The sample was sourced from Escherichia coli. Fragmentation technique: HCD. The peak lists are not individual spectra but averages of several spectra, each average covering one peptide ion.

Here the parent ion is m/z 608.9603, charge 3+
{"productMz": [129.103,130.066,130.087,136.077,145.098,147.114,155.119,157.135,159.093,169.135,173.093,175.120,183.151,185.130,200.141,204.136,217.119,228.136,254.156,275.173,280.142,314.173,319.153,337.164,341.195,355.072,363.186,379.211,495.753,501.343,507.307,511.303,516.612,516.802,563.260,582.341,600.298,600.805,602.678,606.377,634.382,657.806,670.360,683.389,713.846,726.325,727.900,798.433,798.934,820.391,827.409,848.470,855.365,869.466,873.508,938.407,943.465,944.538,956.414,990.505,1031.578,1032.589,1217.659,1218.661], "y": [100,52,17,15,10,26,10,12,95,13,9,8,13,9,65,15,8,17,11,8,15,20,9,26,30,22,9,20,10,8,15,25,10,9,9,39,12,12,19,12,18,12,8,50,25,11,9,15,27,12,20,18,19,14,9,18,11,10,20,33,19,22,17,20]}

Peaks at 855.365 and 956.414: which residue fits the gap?
Taking the difference yields 101.049, in agreement with threonine (T), residue mass 101.048.

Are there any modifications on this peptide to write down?
Nope.

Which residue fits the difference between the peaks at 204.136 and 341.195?
Measured gap 137.059 versus residue mass 137.059: a match to histidine (H).

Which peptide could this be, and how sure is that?
AQHPEYETWTAGIHGK, confident

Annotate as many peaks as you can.
129.103  y1-H2O+
130.087  y1-NH3+
136.077  Y immonium
147.114  y1+
159.093  W immonium
204.136  y2+
319.153  b3-H2O+
337.164  b3+
341.195  y3+
363.186  internal QHP
379.211  internal AGIH
511.303  y5+
563.260  b5+
582.341  y6+
683.389  y7+
726.325  b6+
855.365  b7+
869.466  y8+
938.407  b8-H2O+
956.414  b8+

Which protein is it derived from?
Cytochrome c-552 (nrfA, P0ABK9), residues 262 to 277.

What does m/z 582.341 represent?
The identity of the m/z 582.341 peak is y6+: the last 6 residues (AGIHGK), charge 1+.

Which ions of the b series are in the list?
b3, b5, b6, b7 and b8.